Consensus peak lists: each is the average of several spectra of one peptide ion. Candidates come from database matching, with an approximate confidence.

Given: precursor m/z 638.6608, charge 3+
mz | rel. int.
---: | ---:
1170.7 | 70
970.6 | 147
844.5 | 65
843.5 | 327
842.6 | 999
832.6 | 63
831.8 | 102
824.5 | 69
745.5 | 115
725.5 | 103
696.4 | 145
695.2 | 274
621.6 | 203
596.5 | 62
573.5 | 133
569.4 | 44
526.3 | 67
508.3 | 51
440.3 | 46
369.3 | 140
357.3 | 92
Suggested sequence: M[Oxidation]SQYFASLKPGDVVEVK - firm
Modifications: oxidation on M1
Elemental formula: C86H136N20O27S
Backbone bonds with an ion: 7 of 16
Residues the ladder does not order: M1-Y4, S7-L8, G11-D12, V13-K17
Matched peaks:
  842.6 y8+
  843.5 y8+ 13C
  695.2 y13++
  621.6 y12++
  970.6 y9+
  573.5 y5+
  745.5 y7+
  831.8 y15-H2O++
  357.3 y3-H2O+
  1170.7 y11+
  824.5 y8-H2O+
  526.3 b4+
  508.3 b4-H2O+

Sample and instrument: The material is from Zea mays. The method of fragmentation was HCD. MS2 resolution: low (0.5 m/z tolerance).